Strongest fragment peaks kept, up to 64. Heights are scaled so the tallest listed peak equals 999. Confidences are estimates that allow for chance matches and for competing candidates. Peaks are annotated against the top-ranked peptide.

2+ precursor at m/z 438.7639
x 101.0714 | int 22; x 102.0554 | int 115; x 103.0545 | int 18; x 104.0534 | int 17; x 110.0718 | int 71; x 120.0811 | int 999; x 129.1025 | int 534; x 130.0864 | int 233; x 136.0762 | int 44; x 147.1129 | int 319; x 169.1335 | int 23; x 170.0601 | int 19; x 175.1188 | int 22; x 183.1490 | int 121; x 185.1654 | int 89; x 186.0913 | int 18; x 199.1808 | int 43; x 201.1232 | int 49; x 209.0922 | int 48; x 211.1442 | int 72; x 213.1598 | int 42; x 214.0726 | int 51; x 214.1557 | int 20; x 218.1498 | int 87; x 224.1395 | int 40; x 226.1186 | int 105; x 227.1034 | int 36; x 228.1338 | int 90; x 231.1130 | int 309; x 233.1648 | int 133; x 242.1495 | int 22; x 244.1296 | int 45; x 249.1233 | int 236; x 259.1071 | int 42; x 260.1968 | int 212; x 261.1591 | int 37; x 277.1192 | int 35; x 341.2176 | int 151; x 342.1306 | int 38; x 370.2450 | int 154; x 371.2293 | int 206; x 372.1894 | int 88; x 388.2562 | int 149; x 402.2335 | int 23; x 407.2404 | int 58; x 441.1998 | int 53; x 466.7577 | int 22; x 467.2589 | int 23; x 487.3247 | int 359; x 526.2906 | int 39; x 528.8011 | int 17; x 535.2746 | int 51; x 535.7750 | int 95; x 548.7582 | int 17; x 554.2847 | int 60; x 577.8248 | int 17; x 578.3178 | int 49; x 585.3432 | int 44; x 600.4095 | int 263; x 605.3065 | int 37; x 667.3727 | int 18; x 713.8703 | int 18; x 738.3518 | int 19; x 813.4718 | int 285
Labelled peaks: 147.1129 -> y(1) +K, 260.1968 -> y(2) +L, 388.2562 -> y(3) +Q, 487.3247 -> y(4) +V, 600.4095 -> y(5) +L, 277.1192 -> b(2) +EF, 129.1025 -> y(1)-18, 130.0864 -> y(1)-17, 370.2450 -> y(3)-18, 371.2293 -> y(3)-17, 259.1071 -> b(2)-18, 372.1894 -> b(3)-18, 102.0554 -> a(1), 249.1233 -> a(2), 185.1654 -> internal LV-28, 213.1598 -> internal LV, 214.1557 -> internal QL-28, 228.1338 -> internal VQ, 233.1648 -> internal FL-28, 242.1495 -> internal QL, 261.1591 -> internal FL, 341.2176 -> internal LVQ, 101.0714 -> imm. Q, 120.0811 -> imm. F
Sequence: EFLVQLK
Chance of being right: 0.98
Other candidates: n/a
Matched intensity: 67% | Bond coverage: 5 of 6 | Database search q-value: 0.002 | Measured neutral mass: 875.513 Da

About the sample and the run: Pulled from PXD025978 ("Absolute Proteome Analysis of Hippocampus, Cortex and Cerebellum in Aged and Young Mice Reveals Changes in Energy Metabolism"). Source organism: Mus musculus. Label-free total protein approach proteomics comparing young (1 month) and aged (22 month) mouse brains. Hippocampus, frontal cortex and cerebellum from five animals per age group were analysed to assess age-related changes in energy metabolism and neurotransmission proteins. Sample details: strain: C57BL/10J; extract: SDS lysate, MED FASP LysC and trypsin digest. enzyme=trypsin. MS/MS on Q Exactive HF, fragmentation by HCD.